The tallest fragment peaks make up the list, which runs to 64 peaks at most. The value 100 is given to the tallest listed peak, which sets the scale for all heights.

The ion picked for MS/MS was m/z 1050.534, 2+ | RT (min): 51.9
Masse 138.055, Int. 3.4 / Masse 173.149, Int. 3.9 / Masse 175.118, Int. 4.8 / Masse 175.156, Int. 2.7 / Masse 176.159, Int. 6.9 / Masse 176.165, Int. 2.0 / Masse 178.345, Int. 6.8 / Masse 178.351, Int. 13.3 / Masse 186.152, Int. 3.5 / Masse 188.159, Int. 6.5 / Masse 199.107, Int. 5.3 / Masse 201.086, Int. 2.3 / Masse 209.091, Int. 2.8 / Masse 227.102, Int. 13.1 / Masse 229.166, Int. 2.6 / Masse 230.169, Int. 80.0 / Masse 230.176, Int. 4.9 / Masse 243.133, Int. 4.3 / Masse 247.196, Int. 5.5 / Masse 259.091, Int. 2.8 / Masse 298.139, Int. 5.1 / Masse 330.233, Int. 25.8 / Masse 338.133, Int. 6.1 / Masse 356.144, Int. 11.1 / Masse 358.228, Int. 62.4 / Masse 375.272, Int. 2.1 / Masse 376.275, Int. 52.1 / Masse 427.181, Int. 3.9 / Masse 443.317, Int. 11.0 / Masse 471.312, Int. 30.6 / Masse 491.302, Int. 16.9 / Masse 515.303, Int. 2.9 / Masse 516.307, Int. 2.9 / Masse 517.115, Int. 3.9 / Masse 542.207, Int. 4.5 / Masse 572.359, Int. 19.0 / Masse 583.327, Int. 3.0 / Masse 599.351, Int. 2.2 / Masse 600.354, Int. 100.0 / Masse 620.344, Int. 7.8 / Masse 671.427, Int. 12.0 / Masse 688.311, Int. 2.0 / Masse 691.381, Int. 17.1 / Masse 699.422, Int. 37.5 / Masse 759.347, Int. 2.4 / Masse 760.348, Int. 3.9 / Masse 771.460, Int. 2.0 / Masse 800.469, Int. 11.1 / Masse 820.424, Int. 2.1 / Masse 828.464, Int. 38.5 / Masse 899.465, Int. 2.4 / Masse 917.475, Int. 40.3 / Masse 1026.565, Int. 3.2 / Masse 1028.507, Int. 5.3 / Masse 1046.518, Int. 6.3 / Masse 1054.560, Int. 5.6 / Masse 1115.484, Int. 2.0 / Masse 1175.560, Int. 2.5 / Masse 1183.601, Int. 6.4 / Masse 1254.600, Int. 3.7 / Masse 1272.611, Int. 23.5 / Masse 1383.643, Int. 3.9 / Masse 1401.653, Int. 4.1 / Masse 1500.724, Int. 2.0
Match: [TMT6plex]-QLEVEPEEPEAEN[Deamidated]K[TMT6plex], firm, 99%
Mods: a TMT 6/10/11-plex tag on the N-terminus, deamidation on N13 and a TMT 6/10/11-plex tag on K14 | Theoretical neutral mass: 2099.0676 Da | Intensity explained: 88% | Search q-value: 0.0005 | Species: Homo sapiens | Neutral mass: 2099.053 Da | Residues the ladder does not order: none
Fragment assignments:
Masse 138.055, Int. 3.4 (?) / Masse 173.149, Int. 3.9 (?) / Masse 175.118, Int. 4.8 (?) / Masse 175.156, Int. 2.7 (?) / Masse 176.159, Int. 6.9 (?) / Masse 176.165, Int. 2.0 (?) / Masse 178.345, Int. 6.8 (?) / Masse 178.351, Int. 13.3 (?) / Masse 186.152, Int. 3.5 (?) / Masse 188.159, Int. 6.5 (?) / Masse 199.107, Int. 5.3 (int EP-CO) / Masse 201.086, Int. 2.3 (int EA) / Masse 209.091, Int. 2.8 (int EP-H2O) / Masse 227.102, Int. 13.1 (int EP) / Masse 229.166, Int. 2.6 (?) / Masse 230.169, Int. 80.0 (intact tag) / Masse 230.176, Int. 4.9 (?) / Masse 243.133, Int. 4.3 (int LE) / Masse 247.196, Int. 5.5 (?) / Masse 259.091, Int. 2.8 (int EE) / Masse 298.139, Int. 5.1 (int PEA) / Masse 330.233, Int. 25.8 (a1) / Masse 338.133, Int. 6.1 (int EPE-H2O) / Masse 356.144, Int. 11.1 (int EPE) / Masse 358.228, Int. 62.4 (b1) / Masse 375.272, Int. 2.1 (?) / Masse 376.275, Int. 52.1 (y1) / Masse 427.181, Int. 3.9 (int EPEA) / Masse 443.317, Int. 11.0 (a2) / Masse 471.312, Int. 30.6 (b2) / Masse 491.302, Int. 16.9 (y2) / Masse 515.303, Int. 2.9 (?) / Masse 516.307, Int. 2.9 (?) / Masse 517.115, Int. 3.9 (?) / Masse 542.207, Int. 4.5 (int PEAEN[Deamidated]) / Masse 572.359, Int. 19.0 (a3) / Masse 583.327, Int. 3.0 (b3-NH3) / Masse 599.351, Int. 2.2 (?) / Masse 600.354, Int. 100.0 (b3) / Masse 620.344, Int. 7.8 (y3) / Masse 671.427, Int. 12.0 (a4) / Masse 688.311, Int. 2.0 (?) / Masse 691.381, Int. 17.1 (y4) / Masse 699.422, Int. 37.5 (b4) / Masse 759.347, Int. 2.4 (?) / Masse 760.348, Int. 3.9 (?) / Masse 771.460, Int. 2.0 (?) / Masse 800.469, Int. 11.1 (a5) / Masse 820.424, Int. 2.1 (y5) / Masse 828.464, Int. 38.5 (b5) / Masse 899.465, Int. 2.4 (y6-H2O) / Masse 917.475, Int. 40.3 (y6) / Masse 1026.565, Int. 3.2 (a7) / Masse 1028.507, Int. 5.3 (y7-H2O) / Masse 1046.518, Int. 6.3 (y7) / Masse 1054.560, Int. 5.6 (b7) / Masse 1115.484, Int. 2.0 (?) / Masse 1175.560, Int. 2.5 (y8) / Masse 1183.601, Int. 6.4 (b8) / Masse 1254.600, Int. 3.7 (y9-H2O) / Masse 1272.611, Int. 23.5 (y9) / Masse 1383.643, Int. 3.9 (y10-H2O) / Masse 1401.653, Int. 4.1 (y10) / Masse 1500.724, Int. 2.0 (y11)

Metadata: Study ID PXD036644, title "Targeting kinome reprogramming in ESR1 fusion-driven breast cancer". Species in the dataset: Homo sapiens and Mus musculus. Recorded for this sample: material: patient-derived xenograft tumor; clinical group: ER-positive breast cancer; fraction: 04. Peptides were generated by digestion with trypsin. Measured on LTQ Orbitrap (HCD).